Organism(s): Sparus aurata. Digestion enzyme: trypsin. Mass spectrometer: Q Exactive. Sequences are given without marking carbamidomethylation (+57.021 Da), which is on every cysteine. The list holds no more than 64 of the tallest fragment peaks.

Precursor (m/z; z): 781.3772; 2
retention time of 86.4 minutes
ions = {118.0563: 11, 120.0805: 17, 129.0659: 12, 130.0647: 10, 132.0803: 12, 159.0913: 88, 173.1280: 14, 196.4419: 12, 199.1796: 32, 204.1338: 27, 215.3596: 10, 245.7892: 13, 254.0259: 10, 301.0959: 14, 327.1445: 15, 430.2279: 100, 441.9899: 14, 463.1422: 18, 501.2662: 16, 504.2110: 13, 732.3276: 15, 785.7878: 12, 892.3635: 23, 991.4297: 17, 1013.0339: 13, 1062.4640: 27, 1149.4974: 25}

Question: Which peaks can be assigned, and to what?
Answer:
  159.0913 imm. W
  199.1796 a2
  204.1338 y2
  430.2279 y4
  463.1422 internal CCAA
  501.2662 y5
  732.3276 y7
  892.3635 y8
  991.4297 y9
  1062.4640 y10
  1149.4974 y11

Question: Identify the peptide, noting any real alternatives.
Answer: LLWSAVCCAAPEGK (99%)

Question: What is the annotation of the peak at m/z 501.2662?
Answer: The peak at m/z 501.2662 is the ion y5, which here means the last 5 residues (APEGK), charge 1+.

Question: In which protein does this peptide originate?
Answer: INO80 complex subunit E (si:ch73-54f23.2, A0A671YJC8), residues 180 to 193.

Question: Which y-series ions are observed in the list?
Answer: y2, y4, y5, y7, y8, y9, y10 and y11.

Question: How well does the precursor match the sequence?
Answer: The calculated value is m/z 781.3787, and the resulting error is -1.9 ppm.